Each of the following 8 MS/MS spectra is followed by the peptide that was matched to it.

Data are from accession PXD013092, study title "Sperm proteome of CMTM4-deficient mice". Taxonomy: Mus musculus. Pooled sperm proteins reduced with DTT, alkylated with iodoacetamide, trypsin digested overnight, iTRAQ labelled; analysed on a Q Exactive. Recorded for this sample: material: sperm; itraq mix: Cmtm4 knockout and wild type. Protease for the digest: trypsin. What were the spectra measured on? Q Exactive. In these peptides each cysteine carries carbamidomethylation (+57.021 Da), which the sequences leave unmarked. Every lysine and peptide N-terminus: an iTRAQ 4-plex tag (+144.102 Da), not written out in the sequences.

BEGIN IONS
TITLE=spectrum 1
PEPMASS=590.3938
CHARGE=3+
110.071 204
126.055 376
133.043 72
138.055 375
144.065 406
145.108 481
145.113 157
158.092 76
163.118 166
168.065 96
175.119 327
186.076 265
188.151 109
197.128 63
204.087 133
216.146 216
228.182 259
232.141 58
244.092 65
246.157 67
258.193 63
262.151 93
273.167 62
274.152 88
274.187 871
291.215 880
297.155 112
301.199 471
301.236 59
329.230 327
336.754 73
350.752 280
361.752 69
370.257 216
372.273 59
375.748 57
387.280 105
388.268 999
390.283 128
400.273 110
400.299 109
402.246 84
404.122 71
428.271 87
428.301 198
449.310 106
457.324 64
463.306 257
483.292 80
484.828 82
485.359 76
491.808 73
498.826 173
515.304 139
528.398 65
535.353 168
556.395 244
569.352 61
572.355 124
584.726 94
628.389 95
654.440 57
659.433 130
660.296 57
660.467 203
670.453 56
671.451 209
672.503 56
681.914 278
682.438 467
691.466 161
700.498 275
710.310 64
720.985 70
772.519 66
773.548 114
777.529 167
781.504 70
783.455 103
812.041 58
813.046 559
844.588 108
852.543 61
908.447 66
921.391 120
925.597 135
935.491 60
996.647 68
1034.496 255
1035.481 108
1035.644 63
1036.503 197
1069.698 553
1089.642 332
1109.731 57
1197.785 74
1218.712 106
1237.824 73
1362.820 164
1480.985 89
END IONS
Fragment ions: 291.22 -> y1 +K, 388.27 -> y2 +P, 660.47 -> y3 +K, 773.55 -> y4 +I, 387.28 -> y4^2, 844.59 -> y5 +A, 1069.70 -> y7 +PQ, 535.35 -> y7^2, 671.45 -> y8^2 +K, 720.99 -> y9^2 +V, 777.53 -> y10^2 +L, 216.15 -> b1 +A, 329.23 -> b2 +L, 428.30 -> b3 +V, 700.50 -> b4 +K, 350.75 -> b4^2, 463.31 -> b6^2 +PQ, 996.65 -> b7 +A, 498.83 -> b7^2, 1109.73 -> b8 +I, 691.47 -> b9^2 +K, 274.19 -> y1-17, 370.26 -> y2-18, 188.15 -> a1, 301.24 -> a2, 400.30 -> a3, 672.50 -> a4, 584.73 -> precursor-17^3, 297.16 -> PQA internal, 457.32 -> AIK internal, 485.36 -> LVK internal, 569.35 -> KPQA internal, 682.44 -> PQAIK internal, 145.11 -> intact tag
Candidate: ALVKPQAIKPK
ID confidence: 0.90
Other candidates: none

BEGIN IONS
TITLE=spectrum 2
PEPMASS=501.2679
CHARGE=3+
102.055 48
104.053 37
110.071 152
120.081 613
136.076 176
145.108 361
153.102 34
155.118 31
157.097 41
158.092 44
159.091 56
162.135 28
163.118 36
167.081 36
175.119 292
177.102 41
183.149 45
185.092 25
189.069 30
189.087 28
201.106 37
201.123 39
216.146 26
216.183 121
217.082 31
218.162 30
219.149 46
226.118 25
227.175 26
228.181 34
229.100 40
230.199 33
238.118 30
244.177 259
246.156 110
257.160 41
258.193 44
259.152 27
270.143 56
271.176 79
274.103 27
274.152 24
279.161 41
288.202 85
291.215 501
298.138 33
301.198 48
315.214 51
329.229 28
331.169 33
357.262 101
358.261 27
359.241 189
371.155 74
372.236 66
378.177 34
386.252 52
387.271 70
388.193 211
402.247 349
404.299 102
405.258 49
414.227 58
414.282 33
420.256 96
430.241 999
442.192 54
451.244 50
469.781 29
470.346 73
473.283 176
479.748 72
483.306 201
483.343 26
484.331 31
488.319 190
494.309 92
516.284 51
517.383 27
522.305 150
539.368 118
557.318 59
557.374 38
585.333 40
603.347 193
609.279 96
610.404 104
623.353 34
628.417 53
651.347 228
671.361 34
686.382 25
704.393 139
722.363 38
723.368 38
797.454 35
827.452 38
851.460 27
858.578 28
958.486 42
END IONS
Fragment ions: 175.12 -> y1 +R, 288.20 -> y2 +I, 387.27 -> y3 +V, 488.32 -> y4 +T, 603.35 -> y5 +D, 704.39 -> y6 +T, 851.46 -> y7 +F, 246.16 -> b1 +T, 359.24 -> b2 +I, 522.31 -> b3 +Y, 651.35 -> b4 +E, 158.09 -> y1-17, 271.18 -> y2-17, 585.33 -> y5-18, 686.38 -> y6-18, 218.16 -> a1, 494.31 -> a3, 623.35 -> a4, 102.06 -> imm E, 120.08 -> imm F, 136.08 -> imm Y, 145.11 -> intact tag
Candidate: TIYEFTDTVIR
ID confidence: 0.90
Other candidates: none

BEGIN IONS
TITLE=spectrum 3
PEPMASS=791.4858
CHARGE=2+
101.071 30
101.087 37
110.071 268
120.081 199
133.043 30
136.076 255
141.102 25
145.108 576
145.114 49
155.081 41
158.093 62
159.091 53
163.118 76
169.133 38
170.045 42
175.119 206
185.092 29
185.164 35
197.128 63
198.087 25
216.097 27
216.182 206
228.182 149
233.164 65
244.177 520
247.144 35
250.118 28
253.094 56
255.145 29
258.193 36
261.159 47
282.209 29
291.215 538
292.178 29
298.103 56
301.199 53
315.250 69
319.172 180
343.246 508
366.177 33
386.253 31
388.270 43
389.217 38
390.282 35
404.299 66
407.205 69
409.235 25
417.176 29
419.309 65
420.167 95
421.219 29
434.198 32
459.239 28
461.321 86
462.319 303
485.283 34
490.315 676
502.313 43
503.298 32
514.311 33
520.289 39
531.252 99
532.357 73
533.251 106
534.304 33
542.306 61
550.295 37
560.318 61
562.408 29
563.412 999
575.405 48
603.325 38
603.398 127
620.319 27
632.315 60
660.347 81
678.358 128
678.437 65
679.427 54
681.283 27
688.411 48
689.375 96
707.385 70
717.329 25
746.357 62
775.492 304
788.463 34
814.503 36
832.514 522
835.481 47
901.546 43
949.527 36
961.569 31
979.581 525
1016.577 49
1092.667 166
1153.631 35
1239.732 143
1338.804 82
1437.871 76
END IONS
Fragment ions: 291.22 -> y1 +K, 563.41 -> y2 +K, 678.44 -> y3 +D, 775.49 -> y4 +P, 832.51 -> y5 +G, 979.58 -> y6 +F, 1092.67 -> y7 +I, 1239.73 -> y8 +F, 1338.80 -> y9 +V, 244.18 -> b1 +V, 343.25 -> b2 +V, 490.32 -> b3 +F, 603.40 -> b4 +I, 814.50 -> y5-18, 961.57 -> y6-18, 216.18 -> a1, 315.25 -> a2, 462.32 -> a3, 575.41 -> a4, 155.08 -> GP internal, 233.16 -> FI-28 internal, 247.14 -> VF internal, 261.16 -> FI internal, 417.18 -> FGPD internal, 485.28 -> PDK internal, 542.31 -> GPDK internal, 120.08 -> imm F, 145.11 -> intact tag
Candidate: VVFIFGPDKK
ID confidence: 0.99
Other candidates: none

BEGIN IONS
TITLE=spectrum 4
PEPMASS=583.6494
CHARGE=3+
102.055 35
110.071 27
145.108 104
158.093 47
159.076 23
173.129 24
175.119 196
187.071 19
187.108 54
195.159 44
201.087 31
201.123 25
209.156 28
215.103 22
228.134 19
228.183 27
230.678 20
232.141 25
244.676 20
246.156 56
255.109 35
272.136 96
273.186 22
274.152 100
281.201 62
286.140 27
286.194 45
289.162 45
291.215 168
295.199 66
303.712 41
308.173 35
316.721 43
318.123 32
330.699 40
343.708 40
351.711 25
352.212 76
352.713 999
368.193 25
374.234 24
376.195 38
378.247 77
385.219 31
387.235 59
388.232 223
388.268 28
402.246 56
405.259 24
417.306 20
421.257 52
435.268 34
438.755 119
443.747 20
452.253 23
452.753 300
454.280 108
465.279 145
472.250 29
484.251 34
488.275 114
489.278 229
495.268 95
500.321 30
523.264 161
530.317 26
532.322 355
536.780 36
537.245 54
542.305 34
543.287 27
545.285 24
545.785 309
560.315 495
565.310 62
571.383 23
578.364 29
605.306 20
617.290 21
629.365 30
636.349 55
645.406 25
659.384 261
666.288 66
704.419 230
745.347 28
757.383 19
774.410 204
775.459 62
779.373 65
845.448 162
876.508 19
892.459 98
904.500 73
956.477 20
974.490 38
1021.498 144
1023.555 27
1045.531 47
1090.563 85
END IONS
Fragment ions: 175.12 -> y1 +R, 289.16 -> y2 +N, 402.25 -> y3 +L, 489.28 -> y4 +S, 560.32 -> y5 +A, 659.38 -> y6 +V, 774.41 -> y7 +D, 845.45 -> y8 +A, 974.49 -> y9 +E, 1045.53 -> y10 +A, 523.26 -> y10^2, 417.31 -> b1 +K, 209.16 -> b1^2, 244.68 -> b2^2 +A, 295.20 -> b3^2 +T, 704.42 -> b4 +D, 352.71 -> b4^2, 775.46 -> b5 +A, 388.23 -> b5^2, 904.50 -> b6 +E, 452.75 -> b6^2, 488.28 -> b7^2 +A, 1090.56 -> b8 +D, 545.79 -> b8^2, 158.09 -> y1-17, 272.14 -> y2-17, 385.22 -> y3-17, 472.25 -> y4-17, 542.31 -> y5-18, 543.29 -> y5-17, 757.38 -> y7-17, 956.48 -> y9-18, 571.38 -> b3-18, 286.19 -> b3-18^2, 343.71 -> b4-18^2, 443.75 -> b6-18^2, 536.78 -> b8-18^2, 876.51 -> a6, 159.08 -> AS internal, 173.13 -> SL-28 internal, 187.07 -> DA internal, 187.11 -> DV-28 internal, 201.09 -> AE internal, 201.12 -> SL internal, 215.10 -> DV internal, 228.13 -> LN internal, 286.14 -> ADV internal, 102.06 -> imm E, 145.11 -> intact tag
Candidate: KATDAEADVASLNR
ID confidence: 0.99
Other candidates: none

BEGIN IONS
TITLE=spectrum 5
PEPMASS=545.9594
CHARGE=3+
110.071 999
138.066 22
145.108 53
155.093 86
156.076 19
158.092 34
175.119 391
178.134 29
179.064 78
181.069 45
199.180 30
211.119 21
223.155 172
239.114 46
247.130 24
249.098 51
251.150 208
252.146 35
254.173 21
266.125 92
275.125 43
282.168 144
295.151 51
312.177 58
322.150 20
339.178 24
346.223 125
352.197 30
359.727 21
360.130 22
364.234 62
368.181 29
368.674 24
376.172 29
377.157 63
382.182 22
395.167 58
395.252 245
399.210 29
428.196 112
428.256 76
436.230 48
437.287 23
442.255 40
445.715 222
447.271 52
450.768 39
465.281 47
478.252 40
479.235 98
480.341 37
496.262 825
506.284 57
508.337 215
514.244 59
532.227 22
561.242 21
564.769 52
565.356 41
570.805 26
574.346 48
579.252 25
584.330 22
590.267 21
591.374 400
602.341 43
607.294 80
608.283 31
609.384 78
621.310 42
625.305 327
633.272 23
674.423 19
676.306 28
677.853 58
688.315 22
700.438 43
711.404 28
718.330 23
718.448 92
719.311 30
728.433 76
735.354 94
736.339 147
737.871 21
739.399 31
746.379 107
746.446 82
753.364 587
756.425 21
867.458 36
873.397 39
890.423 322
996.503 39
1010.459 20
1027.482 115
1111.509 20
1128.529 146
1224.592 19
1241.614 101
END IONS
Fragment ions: 175.12 -> y1 +R, 312.18 -> y2 +H, 399.21 -> y3 +S, 496.26 -> y4 +P, 625.31 -> y5 +E, 753.36 -> y6 +Q, 890.42 -> y7 +H, 445.72 -> y7^2, 1027.48 -> y8 +H, 514.24 -> y8^2, 1128.53 -> y9 +T, 564.77 -> y9^2, 1241.61 -> y10 +I, 621.31 -> y10^2, 677.85 -> y11^2 +L, 282.17 -> b1 +H, 395.25 -> b2 +L, 508.34 -> b3 +I, 609.38 -> b4 +T, 746.45 -> b5 +H, 442.26 -> b6^2 +H, 506.28 -> b7^2 +Q, 570.81 -> b8^2 +E, 158.09 -> y1-17, 295.15 -> y2-17, 382.18 -> y3-17, 478.25 -> y4-18, 479.24 -> y4-17, 607.29 -> y5-18, 608.28 -> y5-17, 735.35 -> y6-18, 736.34 -> y6-17, 368.18 -> y6-18^2, 368.67 -> y6-17^2, 873.40 -> y7-17, 1010.46 -> y8-17, 1111.51 -> y9-17, 1224.59 -> y10-17, 591.37 -> b4-18, 728.43 -> b5-18, 254.17 -> a1, 480.34 -> a3, 718.45 -> a5, 211.12 -> TH-28 internal, 239.11 -> TH internal, 247.13 -> HH-28 internal, 266.13 -> HQ internal, 275.13 -> HH internal, 322.15 -> PSH internal, 352.20 -> ITH internal, 376.17 -> THH internal, 377.16 -> HQE-18 internal, 395.17 -> HQE internal, 465.28 -> LITH internal, 532.23 -> HHQE internal, 110.07 -> imm H, 145.11 -> intact tag
Candidate: HLITHHQEPSHR
ID confidence: 0.99
Other candidates: none

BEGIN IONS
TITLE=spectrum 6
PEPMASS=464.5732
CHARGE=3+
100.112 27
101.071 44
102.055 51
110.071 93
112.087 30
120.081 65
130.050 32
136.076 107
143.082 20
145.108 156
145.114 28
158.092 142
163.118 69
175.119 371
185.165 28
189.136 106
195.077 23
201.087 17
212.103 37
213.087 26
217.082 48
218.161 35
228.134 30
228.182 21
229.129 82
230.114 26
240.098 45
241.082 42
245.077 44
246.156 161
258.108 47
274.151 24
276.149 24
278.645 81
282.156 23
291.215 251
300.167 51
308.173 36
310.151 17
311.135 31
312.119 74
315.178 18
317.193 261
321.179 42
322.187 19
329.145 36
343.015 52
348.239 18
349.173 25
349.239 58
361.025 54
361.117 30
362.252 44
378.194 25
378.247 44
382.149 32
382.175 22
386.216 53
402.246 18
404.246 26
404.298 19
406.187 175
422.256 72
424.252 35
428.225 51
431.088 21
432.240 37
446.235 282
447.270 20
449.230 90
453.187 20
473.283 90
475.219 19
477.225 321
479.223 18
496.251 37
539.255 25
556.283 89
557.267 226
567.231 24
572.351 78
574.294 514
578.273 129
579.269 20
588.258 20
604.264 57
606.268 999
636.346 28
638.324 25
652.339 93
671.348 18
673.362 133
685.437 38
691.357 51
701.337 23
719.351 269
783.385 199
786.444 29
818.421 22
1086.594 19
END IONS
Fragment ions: 175.12 -> y1 +R, 317.19 -> y3 +AA, 446.24 -> y4 +E, 574.29 -> y5 +Q, 673.36 -> y6 +V, 786.44 -> y7 +L, 246.16 -> b1 +T, 406.19 -> b2 +C, 477.23 -> b3 +A, 606.27 -> b4 +E, 719.35 -> b5 +L, 818.42 -> b6 +V, 158.09 -> y1-17, 229.13 -> y2-17, 300.17 -> y3-17, 428.23 -> y4-18, 556.28 -> y5-18, 557.27 -> y5-17, 278.65 -> y5-18^2, 588.26 -> b4-18, 701.34 -> b5-18, 218.16 -> a1, 378.19 -> a2, 449.23 -> a3, 578.27 -> a4, 691.36 -> a5, 143.08 -> AA internal, 201.09 -> AE internal, 228.13 -> VQ internal, 230.11 -> QE-28 internal, 240.10 -> QE-18 internal, 258.11 -> QE internal, 311.14 -> QEA-18 internal, 329.15 -> QEA internal, 361.12 -> CAE internal, 101.07 -> imm Q, 102.06 -> imm E, 112.09 -> imm R-17, 145.11 -> intact tag
Candidate: TCAELVQEAAR
ID confidence: 0.99
Other candidates: none

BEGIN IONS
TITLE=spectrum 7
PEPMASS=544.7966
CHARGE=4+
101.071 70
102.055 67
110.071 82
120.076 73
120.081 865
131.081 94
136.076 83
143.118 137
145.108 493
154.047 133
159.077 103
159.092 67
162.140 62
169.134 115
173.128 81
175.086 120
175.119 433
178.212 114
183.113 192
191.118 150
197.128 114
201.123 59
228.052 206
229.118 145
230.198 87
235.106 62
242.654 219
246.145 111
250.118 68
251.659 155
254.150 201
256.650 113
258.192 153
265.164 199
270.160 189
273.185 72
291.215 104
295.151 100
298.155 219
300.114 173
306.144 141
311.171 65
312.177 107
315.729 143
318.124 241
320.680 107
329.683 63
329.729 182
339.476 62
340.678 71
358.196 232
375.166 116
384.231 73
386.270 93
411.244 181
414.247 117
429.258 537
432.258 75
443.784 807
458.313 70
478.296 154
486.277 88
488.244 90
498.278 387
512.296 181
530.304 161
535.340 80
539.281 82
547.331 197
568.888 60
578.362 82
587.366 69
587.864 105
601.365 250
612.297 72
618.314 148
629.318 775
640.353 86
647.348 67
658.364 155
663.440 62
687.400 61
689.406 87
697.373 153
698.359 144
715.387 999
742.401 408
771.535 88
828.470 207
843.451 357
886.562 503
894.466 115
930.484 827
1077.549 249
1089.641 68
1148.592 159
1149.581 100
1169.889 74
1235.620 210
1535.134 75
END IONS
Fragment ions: 175.12 -> y1 +R, 312.18 -> y2 +H, 411.24 -> y3 +V, 498.28 -> y4 +S, 629.32 -> y5 +M, 742.40 -> y6 +I, 843.45 -> y7 +T, 930.48 -> y8 +S, 1077.55 -> y9 +F, 539.28 -> y9^2, 1148.59 -> y10 +A, 1235.62 -> y11 +S, 618.31 -> y11^2, 258.19 -> b1 +L, 429.26 -> b3 +GN, 530.30 -> b4 +T, 658.36 -> b5 +Q, 715.39 -> b6 +G, 828.47 -> b7 +I, 295.15 -> y2-17, 612.30 -> y5-17, 512.30 -> b4-18, 640.35 -> b5-18, 697.37 -> b6-18, 698.36 -> b6-17, 230.20 -> a1, 131.08 -> SA-28 internal, 159.08 -> SA internal, 173.13 -> IS-28 internal, 183.11 -> IS-18 internal, 201.12 -> IS internal, 235.11 -> FS internal, 306.14 -> SAF internal, 101.07 -> imm Q, 110.07 -> imm H, 120.08 -> imm F, 145.11 -> intact tag
Candidate: LGNTQGIISAFSTIMSVHR
ID confidence: 0.99
Other candidates: none

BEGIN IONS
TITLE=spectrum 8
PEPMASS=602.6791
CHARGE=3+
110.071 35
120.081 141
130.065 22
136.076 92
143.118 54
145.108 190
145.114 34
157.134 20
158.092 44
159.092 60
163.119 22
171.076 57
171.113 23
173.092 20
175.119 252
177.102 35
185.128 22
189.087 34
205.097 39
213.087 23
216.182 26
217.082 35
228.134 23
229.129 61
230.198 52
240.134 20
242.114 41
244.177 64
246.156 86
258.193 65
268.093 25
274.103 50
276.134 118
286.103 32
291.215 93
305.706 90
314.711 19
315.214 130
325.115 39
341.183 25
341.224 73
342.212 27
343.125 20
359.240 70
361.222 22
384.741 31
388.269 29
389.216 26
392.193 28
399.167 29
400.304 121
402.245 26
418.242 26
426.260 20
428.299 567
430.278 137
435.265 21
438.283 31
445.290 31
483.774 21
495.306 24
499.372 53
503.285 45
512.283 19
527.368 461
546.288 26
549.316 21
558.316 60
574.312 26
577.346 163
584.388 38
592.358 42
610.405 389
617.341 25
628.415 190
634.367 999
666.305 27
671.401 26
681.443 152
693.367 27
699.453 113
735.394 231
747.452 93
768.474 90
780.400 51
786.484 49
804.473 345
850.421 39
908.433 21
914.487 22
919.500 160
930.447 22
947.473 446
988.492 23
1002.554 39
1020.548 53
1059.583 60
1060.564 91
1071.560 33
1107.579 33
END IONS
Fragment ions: 175.12 -> y1 +R, 246.16 -> y2 +A, 359.24 -> y3 +I, 430.28 -> y4 +A, 577.35 -> y5 +F, 634.37 -> y6 +G, 747.45 -> y7 +I, 804.47 -> y8 +G, 919.50 -> y9 +D, 1020.55 -> y10 +T, 1107.58 -> y11 +S, 244.18 -> b1 +V, 315.21 -> b2 +A, 428.30 -> b3 +L, 527.37 -> b4 +V, 628.42 -> b5 +T, 699.45 -> b6 +A, 786.48 -> b7 +S, 1002.55 -> b9 +TD, 1059.58 -> b10 +G, 158.09 -> y1-17, 229.13 -> y2-17, 342.21 -> y3-17, 617.34 -> y6-17, 610.41 -> b5-18, 681.44 -> b6-18, 768.47 -> b7-18, 216.18 -> a1, 400.30 -> a3, 499.37 -> a4, 143.12 -> GI-28 internal, 157.13 -> AL-28 internal, 171.08 -> ST-18 internal, 171.11 -> GI internal, 173.09 -> TA internal, 177.10 -> GF-28 internal, 185.13 -> AL internal, 189.09 -> ST internal, 205.10 -> GF internal, 217.08 -> TD internal, 228.13 -> GIG internal, 274.10 -> TDG internal, 276.13 -> GFA internal, 389.22 -> IGFA internal, 120.08 -> imm F, 145.11 -> intact tag
Candidate: VALVTASTDGIGFAIAR
ID confidence: 0.99
Other candidates: none